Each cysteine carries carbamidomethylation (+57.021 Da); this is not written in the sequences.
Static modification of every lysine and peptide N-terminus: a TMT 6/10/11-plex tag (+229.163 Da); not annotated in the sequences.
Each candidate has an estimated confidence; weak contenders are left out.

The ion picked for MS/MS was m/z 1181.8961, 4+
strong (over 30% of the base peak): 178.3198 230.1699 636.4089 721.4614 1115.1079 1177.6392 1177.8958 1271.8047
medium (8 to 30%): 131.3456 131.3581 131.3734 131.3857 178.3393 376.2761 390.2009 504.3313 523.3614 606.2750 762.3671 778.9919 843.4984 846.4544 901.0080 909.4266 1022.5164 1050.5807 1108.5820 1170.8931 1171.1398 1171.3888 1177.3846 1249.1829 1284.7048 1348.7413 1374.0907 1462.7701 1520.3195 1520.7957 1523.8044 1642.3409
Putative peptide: CSEGVFLLTTTPRPVIVEPLEQLDDEDGLPEKLAQK
Confidence: good
Mods: only the fixed ones | Formula: C202[13C]12H350N47[15N]3O66S | Mass error: -1.1 ppm | Intensity explained: 73% | Bonds covered: 17 of 35 | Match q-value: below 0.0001 | Protein: Splicing factor, proline- and glutamine-rich (SFPQ, P23246) | Protein's organism: Homo sapiens | Neutral mass: 4723.555 Da | Order not shown by the fragments: S2-E3, G4-V5, L8-R13, P14-V17, P19-E21, L23-D24, E26-D27, G28-L29, P30-E31, K32-A34
Peaks accounted for: y1 376.2761 | y2 504.3313 | y5(2+) 523.3614 | y7 1271.8047 | y7(2+) 636.4089 | y9(2+) 721.4614 | y11(2+) 843.4984 | y12(2+) 901.0080 | b1 390.2009 | b3 606.2750 | b5 762.3671 | b6 909.4266 | b7 1022.5164 | b13(2+) 846.4544 | b17(2+) 1050.5807 | b18(2+) 1115.1079 | b21(2+) 1284.7048 | b22(2+) 1348.7413 | b24(2+) 1462.7701 | b25(2+) 1520.3195 | b27(2+) 1642.3409 | prec-H2O(4+) 1177.3846 | prec-NH3(4+) 1177.6392 | whole tag 230.1699 | prec-NH3(4+) isotope 1177.8958

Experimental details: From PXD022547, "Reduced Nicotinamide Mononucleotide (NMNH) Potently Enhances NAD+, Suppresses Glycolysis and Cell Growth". Sample species: Homo sapiens. The study tests whether reduced nicotinamide mononucleotide (NMNH) raises NAD+ and NADH more strongly than NMN and how it affects glycolysis, the TCA cycle and cell growth. Proteomics of human cultured cells treated with NMNH or control used TMT sixplex labelling, so each run holds a mix of conditions, apparently split into HPLC fractions. Experimental condition: material: cultured cells. The protease used was trypsin. Peptides were fragmented with HCD and the spectra were recorded on Orbitrap Fusion Lumos.